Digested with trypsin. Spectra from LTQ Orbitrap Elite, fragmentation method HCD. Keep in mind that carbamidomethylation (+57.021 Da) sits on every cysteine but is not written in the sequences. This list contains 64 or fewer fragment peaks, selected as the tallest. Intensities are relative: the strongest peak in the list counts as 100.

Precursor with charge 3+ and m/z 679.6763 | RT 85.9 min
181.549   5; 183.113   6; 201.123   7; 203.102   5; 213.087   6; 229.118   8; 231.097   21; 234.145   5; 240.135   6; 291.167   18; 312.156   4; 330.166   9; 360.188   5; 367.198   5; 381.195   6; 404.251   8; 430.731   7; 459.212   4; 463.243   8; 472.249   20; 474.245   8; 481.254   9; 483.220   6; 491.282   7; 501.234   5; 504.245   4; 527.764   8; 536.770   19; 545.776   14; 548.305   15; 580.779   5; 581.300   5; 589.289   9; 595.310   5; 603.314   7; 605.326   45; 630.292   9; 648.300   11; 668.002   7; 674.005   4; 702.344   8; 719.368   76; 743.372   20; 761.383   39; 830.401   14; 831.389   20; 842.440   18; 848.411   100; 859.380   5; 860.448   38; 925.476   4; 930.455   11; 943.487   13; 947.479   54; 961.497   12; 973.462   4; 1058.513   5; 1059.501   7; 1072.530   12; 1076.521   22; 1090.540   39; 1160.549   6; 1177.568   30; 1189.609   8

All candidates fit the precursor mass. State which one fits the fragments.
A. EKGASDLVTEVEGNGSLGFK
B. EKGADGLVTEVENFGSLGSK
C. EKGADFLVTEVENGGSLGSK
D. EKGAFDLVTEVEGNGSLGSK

Which one? C, EKGADFLVTEVENGGSLGSK. Matches among the b and y ions: 0 for A, 6 for B, 26 for C and 24 for D.

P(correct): 99%
What each peak is: 848.411 = y9; 719.368 = y8; 947.479 = y10; 605.326 = y7; 761.383 = b7; 1090.540 = b10; 860.448 = b8; 1177.568 = y12; 1076.521 = y11; 231.097 = internal TE; 831.389 = y9-NH3; 472.249 = b9-H2O(2+); 743.372 = b7-H2O; 536.770 = b10-H2O(2+); 291.167 = y3; 842.440 = b8-H2O; 548.305 = y6; 545.776 = b10(2+); 830.401 = y9-H2O; 943.487 = b9-H2O; 961.497 = b9; 1072.530 = b10-H2O; 648.300 = b6; 930.455 = y10-NH3; 589.289 = y12(2+); 330.166 = internal VTE; 481.254 = b9(2+); 630.292 = b6-H2O; 702.344 = y8-NH3; 1189.609 = b11; 404.251 = y4; 474.245 = y10(2+); 229.118 = internal EV; 491.282 = y5; 430.731 = b8(2+); 201.123 = internal VT; 1059.501 = y11-NH3; 1160.549 = y12-NH3; 381.195 = b7(2+); 183.113 = internal VT-H2O; 483.220 = b5-H2O; 213.087 = internal TE-H2O; 240.135 = b2-H2O; 595.310 = b11(2+); 580.779 = y12-NH3(2+); 234.145 = y2; 360.188 = y8(2+); 501.234 = b5; 203.102 = internal TE-CO; 1058.513 = y11-H2O; 674.005 = precursor-NH3(3+); 459.212 = internal TEVE; 312.156 = internal VTE-H2O